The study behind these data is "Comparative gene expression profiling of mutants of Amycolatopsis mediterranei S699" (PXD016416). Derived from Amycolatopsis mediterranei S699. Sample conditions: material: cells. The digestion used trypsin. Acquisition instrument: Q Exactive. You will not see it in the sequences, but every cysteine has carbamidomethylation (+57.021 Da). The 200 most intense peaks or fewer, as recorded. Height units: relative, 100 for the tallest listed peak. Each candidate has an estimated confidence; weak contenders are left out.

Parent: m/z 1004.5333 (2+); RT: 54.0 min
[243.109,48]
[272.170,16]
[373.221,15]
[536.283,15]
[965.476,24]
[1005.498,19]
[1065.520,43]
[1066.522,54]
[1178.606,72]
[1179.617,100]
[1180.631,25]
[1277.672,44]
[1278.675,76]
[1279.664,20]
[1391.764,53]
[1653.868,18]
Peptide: ANGIDFLVLTNNSIYTPR
Confidence: 90%
Other contenders: -
Formula: C90H142N24O28
Monoisotopic mass: 2007.0425 Da
Mass error: +4.7 ppm
Share of listed intensity explained: 67%
Bond coverage: 7 of 17
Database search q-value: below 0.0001
From protein: NagD protein (RAM_43675, A0A9R0P6E5)
Taxon: Amycolatopsis mediterranei
Stretches of unproven order: A1-G3, I4-L7, T10-I14, P17-R18
Peak assignments:
ion	m/z
b3	243.109
y2	272.170
y3	373.221
y4	536.283
y9	1065.520
y9 isotope	1066.522
y10	1178.606
y10 isotope	1179.617
y10 2nd isotope	1180.631
y11	1277.672